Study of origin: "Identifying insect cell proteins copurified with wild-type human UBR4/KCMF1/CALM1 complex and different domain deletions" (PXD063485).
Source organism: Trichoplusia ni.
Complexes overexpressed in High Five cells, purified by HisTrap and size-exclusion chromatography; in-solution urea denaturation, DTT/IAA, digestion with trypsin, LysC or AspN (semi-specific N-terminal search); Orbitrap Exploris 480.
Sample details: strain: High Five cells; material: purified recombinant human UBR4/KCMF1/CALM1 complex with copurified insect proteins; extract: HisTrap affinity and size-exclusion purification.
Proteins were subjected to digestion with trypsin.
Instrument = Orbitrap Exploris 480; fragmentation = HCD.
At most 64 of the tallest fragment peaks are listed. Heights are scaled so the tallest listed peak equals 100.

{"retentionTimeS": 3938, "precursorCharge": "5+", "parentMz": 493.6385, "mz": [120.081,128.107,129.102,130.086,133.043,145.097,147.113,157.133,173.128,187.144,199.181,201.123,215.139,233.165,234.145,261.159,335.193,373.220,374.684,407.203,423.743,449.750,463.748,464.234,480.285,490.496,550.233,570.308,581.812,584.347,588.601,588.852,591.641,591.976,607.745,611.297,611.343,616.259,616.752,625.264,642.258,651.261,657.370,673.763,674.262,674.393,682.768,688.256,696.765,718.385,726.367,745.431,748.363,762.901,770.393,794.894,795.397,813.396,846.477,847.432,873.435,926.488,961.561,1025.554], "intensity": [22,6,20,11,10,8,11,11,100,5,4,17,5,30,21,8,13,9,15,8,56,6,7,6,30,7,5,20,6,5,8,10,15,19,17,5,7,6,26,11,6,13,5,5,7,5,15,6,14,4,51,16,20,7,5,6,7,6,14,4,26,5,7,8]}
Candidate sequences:
- EC[Carbamidomethyl]LHRFC[Carbamidomethyl]NDC[Carbamidomethyl]IITALRSGNK - 90%
Modified residues: carbamidomethylation on C2, carbamidomethylation on C7 and carbamidomethylation on C10
Calculated mass: 2463.1570 Da
Mass error: -0.3 ppm
Explained intensity: 32%
Bond coverage: 7 of 19
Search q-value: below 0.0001
Organism: Trichoplusia ni
Fragment matches: 120.081 is immonium F, 129.102 is y1-H2O, 130.086 is y1-NH3, 133.043 is immonium C(cam), 147.113 is y1, 373.220 is y7^2, 423.743 is y8^2, 480.285 is y9^2, 550.233 is b8-H2O^2, 607.745 is b9-H2O^2, 616.752 is b9^2, 657.370 is y6-NH3, 674.393 is y6, 688.256 is b10-NH3^2, 696.765 is b10^2, 745.431 is y7, 846.477 is y8